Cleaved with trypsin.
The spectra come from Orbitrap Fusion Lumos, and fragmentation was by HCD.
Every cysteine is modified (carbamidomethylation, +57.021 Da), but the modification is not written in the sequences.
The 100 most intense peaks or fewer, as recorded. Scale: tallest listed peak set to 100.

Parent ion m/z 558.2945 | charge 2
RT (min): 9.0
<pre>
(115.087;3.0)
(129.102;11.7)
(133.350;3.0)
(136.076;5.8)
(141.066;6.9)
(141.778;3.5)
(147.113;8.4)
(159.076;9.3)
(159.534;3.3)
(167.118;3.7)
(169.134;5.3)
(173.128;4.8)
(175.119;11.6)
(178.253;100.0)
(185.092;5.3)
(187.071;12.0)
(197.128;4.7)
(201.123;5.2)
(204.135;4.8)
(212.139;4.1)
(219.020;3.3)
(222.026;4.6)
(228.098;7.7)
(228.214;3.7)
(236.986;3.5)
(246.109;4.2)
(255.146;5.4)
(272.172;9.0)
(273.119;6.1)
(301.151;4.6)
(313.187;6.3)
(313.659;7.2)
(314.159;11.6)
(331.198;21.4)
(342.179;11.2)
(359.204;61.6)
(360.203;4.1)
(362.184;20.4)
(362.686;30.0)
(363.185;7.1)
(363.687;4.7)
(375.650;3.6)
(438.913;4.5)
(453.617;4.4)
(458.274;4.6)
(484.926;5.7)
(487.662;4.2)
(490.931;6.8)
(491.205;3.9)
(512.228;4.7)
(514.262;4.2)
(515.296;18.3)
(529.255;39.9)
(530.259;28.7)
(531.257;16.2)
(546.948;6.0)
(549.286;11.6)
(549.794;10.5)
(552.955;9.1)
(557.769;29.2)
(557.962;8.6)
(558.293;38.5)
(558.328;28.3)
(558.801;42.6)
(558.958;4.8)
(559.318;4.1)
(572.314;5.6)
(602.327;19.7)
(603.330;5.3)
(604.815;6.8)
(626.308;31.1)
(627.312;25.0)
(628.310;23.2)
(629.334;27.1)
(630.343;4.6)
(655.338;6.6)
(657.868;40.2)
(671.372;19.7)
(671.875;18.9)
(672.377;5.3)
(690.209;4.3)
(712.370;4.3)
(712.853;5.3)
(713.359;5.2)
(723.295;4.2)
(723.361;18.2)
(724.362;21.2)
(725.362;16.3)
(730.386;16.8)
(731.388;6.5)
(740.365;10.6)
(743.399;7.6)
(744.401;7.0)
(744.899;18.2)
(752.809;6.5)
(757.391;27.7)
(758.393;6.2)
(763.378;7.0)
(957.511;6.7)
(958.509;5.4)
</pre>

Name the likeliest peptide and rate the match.
ASNLQSGVPSR
How sure: 0.99

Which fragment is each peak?
b2-18 141.066, b2 159.076, y1 175.119, b3 273.119, y3-17 342.179, y3 359.204, y4 458.274, b5 514.262, y5 515.296, p-18^2 549.286, p^2 558.293, y6 602.327, y6 M+1 603.330, y7-18 712.370, y7 730.386, y7 M+1 731.388, b8-17 740.365, b8 757.391, b8 M+1 758.393, y9 957.511, y9 M+1 958.509

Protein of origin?
Probable non-functional immunoglobulinn kappa variable 1-37 (IGKV1-37, A0A075B6S9), residues 73 to 83.

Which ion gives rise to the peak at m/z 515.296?
The annotation at m/z 515.296 is y5, which stands for the last 5 residues (GVPSR), charge 1+.

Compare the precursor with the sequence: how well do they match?
+1.2 ppm, based on a calculated m/z of 558.2938.

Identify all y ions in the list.
y1, y3, y4, y5, y6, y7 and y9.